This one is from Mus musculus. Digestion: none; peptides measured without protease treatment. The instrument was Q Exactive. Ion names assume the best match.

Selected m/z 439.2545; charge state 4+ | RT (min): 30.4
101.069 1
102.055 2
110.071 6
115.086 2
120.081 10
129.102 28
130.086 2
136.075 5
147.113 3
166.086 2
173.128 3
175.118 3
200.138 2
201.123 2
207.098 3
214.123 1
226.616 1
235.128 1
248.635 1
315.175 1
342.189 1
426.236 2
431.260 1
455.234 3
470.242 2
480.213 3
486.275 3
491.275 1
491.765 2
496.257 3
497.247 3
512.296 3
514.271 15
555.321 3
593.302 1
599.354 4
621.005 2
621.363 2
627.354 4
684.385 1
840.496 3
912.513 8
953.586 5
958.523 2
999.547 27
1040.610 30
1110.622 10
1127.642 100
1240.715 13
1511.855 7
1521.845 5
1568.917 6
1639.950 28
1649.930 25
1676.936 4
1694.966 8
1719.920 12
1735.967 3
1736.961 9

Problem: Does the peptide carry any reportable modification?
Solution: Modifications to report: none.

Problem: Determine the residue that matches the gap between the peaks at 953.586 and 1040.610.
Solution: The observed gap, 87.024, agrees with the residue mass of serine (S), 87.032.

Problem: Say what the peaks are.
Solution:
147.113 → y1
840.496 → y6
953.586 → y7
1040.610 → y8
1127.642 → y9
1240.715 → y10
1568.917 → y13
1639.950 → y14
342.189 → b3
514.271 → b5
627.354 → b6
129.102 → y1-H2O
130.086 → y1-NH3
200.138 → y3-NH3 2+
512.296 → y8-NH3 2+
1110.622 → y9-NH3
555.321 → y9-H2O 2+
496.257 → b5-H2O
497.247 → b5-NH3
248.635 → b5-H2O 2+
486.275 → a5
173.128 → internal LS-CO
201.123 → internal LS
110.071 → imm(H)

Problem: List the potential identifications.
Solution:
1. NARATLSSIRHMIRK [0.99]

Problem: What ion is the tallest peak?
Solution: The ion y9 gives the peak at m/z 1127.642; it corresponds to the last 9 residues (SSIRHMIRK), charge 1+.